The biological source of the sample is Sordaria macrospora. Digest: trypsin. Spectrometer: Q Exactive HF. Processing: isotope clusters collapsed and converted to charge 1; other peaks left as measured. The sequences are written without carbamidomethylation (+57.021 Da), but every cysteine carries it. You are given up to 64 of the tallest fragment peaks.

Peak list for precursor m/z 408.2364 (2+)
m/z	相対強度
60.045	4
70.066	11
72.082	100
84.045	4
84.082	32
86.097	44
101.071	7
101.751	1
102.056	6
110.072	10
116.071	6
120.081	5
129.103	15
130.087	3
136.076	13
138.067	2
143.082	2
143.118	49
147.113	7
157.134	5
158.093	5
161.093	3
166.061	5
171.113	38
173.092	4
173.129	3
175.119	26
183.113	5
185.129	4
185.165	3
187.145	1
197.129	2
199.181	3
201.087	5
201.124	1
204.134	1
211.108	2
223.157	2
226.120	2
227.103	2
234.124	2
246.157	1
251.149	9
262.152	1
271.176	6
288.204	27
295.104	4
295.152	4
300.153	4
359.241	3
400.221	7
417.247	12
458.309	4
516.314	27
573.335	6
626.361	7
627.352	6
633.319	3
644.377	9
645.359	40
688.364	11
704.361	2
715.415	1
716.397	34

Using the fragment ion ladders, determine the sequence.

Since the precursor at m/z 408.2364 has charge 2+, its neutral mass is 814.458 Da.

y-ion ladder, read starting at the C-terminus, from H2O plus a proton (19.018):
y1 175.119: +156.101 = R
y2 288.204: +113.085 = L/I
y3 417.247: +129.043 = E
y4 516.314: +99.067 = V
y5 645.359: +129.045 = maybe E
y6 716.397: +71.038 = A
The gap from the last y ion to the whole peptide (MH+) is 99.07, which corresponds to V

b ions: N-terminus first, starting mass one proton (1.007):
b2 171.113: +170.106 = a mass that would fit A + V, or G + L/I
b3 300.153: +129.040 = maybe E

Reading, N- to C-terminus: VA<gap 129.040>VELR (unresolved stretches are given as masses). L is written for L/I.

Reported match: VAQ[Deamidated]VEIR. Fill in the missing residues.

The gap of 129.040 is Q[Deamidated], calculated 129.043.
The peptide's calculated mass is 814.455 Da.

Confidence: 0.99
Peaks accounted for: immonium V (72.08), immonium E-H2O (84.05), immonium L/I (86.10), immonium E (102.06), a2 (143.12), y1-NH3 (158.09), b2 (171.11), internal AQ[Deamidated]-CO (173.09), y1 (175.12), internal AQ[Deamidated] (201.09), y2-NH3 (271.18), y2 (288.20), b3 (300.15), y3-NH3 (400.22), y3 (417.25), y4 (516.31), y5-H2O (627.35), y5 (645.36), y6 (716.40)